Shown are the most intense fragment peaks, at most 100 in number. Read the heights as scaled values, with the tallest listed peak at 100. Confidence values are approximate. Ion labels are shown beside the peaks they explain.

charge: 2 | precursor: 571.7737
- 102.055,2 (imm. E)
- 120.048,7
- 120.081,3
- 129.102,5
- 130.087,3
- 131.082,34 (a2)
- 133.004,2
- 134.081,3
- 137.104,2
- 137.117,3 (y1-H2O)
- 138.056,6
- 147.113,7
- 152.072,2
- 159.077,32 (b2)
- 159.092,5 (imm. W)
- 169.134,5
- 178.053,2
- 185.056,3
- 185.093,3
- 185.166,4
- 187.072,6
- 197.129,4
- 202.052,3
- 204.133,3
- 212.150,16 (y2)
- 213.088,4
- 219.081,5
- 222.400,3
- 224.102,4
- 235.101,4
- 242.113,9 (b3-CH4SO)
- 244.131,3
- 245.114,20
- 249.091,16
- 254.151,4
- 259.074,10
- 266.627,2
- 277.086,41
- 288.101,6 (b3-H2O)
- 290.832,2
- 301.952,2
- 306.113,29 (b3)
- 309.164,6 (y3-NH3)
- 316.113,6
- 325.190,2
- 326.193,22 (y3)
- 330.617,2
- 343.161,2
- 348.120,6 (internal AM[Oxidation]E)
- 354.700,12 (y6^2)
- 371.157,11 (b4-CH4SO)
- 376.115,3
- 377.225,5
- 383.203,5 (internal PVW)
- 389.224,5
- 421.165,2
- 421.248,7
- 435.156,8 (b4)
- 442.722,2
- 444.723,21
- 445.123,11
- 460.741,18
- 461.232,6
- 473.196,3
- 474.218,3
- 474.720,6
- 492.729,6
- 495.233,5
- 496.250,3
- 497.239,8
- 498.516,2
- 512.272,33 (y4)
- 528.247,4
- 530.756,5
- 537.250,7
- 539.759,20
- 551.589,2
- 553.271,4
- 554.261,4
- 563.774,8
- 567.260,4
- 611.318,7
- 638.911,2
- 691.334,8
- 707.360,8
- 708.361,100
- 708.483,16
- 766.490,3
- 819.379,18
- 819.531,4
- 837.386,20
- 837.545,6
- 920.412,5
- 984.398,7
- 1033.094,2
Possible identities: {"SAM[Oxidation]EPVWNGK[Label:13C(6)15N(2)]": "99%"}
Elemental formula: C43[13C]6H75N11[15N]2O16S
Calculated monoisotopic mass: 1141.5317 Da
Precursor mass error: +1.0 ppm
Matched intensity: 29%
From protein: Dihydrolipoyllysine-residue acetyltransferase component of pyruvate dehydrogenase complex (aceF, P06959)
Stretches of unproven order: S1-A2, P5-V6, G9-K10

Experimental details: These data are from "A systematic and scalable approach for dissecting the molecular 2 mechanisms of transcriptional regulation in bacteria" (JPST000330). The sample originates from Escherichia coli. Protein cleavage by trypsin. MS/MS on LTQ Orbitrap Elite, fragmentation by HCD.